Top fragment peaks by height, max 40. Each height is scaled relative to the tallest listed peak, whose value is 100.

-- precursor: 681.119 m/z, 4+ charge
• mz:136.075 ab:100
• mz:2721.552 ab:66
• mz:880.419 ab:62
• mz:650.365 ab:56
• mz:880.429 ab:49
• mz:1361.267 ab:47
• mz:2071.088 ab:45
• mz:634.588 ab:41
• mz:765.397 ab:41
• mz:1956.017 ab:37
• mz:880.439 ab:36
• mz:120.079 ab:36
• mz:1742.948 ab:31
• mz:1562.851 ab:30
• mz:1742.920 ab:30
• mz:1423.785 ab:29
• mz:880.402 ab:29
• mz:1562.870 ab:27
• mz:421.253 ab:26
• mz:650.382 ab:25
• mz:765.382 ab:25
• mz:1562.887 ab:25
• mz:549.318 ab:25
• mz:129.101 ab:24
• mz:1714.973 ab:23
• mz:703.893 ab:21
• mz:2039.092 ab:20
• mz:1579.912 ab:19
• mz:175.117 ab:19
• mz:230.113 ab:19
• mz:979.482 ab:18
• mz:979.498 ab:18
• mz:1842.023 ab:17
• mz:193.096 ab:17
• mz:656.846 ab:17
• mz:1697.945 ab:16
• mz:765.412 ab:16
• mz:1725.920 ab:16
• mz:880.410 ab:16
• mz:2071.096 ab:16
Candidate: VSRPGRGEPRFIAVGYVDDTQFVR
Match probability: 90%
Competing matches: none
Formula: C121H189N37O35 | Intensity explained: 50% | Backbone bonds with an ion: 10 of 23 | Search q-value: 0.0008 | Species: Homo sapiens | Observed mass: 2720.447 Da
Fragment ions: {"120.079": "imm(F)", "136.075": "imm(Y)", "175.117": "y_1", "230.113": "int. TQ", "421.253": "y_3", "549.318": "y_4", "634.588": "y_22^4", "650.365": "y_5", "703.893": "b_13-NH3^2", "765.382": "y_6", "880.419": "y_7", "979.482": "y_8", "1423.785": "b_13", "1562.851": "b_15-NH3", "1579.912": "b_15", "1714.973": "a_16", "1725.920": "b_16-NH3", "1742.948": "b_16", "1842.023": "b_17"}

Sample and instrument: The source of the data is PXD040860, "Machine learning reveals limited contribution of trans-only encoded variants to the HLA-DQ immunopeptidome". This one is from Homo sapiens. Conditions of this sample: run type: fraction series; strain: IHW09061; material: HLA-homozygous B lymphoblastoid cells; medium: RPMI with 15% fetal bovine serum and sodium pyruvate; extract: HLA-DQ-bound peptides (SPVL3 antibody affinity eluate); fraction: RP-HPLC fraction 22. Proteolytic digestion was not part of the sample preparation. Mass spectrometer used: TripleTOF 5600.